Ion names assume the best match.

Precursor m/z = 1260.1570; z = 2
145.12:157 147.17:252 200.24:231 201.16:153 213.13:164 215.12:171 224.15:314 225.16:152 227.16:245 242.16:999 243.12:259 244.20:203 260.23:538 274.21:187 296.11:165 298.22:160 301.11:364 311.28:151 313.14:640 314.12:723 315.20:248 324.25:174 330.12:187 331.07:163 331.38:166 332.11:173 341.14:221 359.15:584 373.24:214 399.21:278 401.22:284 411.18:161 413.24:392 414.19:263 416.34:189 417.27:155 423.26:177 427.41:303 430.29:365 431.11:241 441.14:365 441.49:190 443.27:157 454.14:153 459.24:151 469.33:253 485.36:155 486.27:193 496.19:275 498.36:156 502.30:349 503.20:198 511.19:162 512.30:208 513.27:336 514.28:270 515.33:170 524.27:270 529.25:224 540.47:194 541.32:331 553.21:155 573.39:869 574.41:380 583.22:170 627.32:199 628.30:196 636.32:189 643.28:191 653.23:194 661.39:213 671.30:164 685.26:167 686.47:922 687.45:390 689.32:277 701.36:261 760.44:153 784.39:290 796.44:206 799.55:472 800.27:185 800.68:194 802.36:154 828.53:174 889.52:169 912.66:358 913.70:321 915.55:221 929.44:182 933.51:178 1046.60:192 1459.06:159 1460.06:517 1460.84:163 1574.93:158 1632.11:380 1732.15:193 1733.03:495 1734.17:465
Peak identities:
m/z 147.17: y1 +K
m/z 260.23: y2 +L
m/z 373.24: y3 +L
m/z 502.30: y4 +E
m/z 573.39: y5 +A
m/z 686.47: y6 +I
m/z 799.55: y7 +I
m/z 912.66: y8 +L
m/z 1732.15: y17
m/z 459.24: b5
m/z 689.32: b7 +DD
m/z 889.52: b9 +VT
m/z 485.36: y4-NH3
m/z 313.14: b4-H2O
m/z 441.14: b5-H2O
m/z 671.30: b7-H2O
m/z 929.44: b10-NH3
m/z 661.39: a7
m/z 760.44: a8
m/z 242.16: b3-H2O or y2-H2O
m/z 574.41: y5 isotope
m/z 687.45: y6 isotope
Best match: ASTAQDDVTGDGTTSTVLIIAELLK (prob. 0.99)
Modified residues: none
Intensity explained: 31%
Bond coverage: 12 of 24
From protein: T-complex protein 1 subunit zeta (LOC551295, A0A7M7ML72)
Location: 80-104
Order taken from the database: A1-Q5, G10-V17

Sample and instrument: Derived from Apis mellifera. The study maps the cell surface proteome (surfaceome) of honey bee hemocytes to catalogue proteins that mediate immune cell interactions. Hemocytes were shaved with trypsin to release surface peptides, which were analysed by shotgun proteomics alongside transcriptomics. The sample: material: hemocytes; extract: cell-surface tryptic shaving peptides. The protein sample was treated with trypsin for digestion. MS2 spectra: HCD, acquired on Orbitrap Exploris 240. Fragment masses are of low resolution, good to about 0.5 m/z.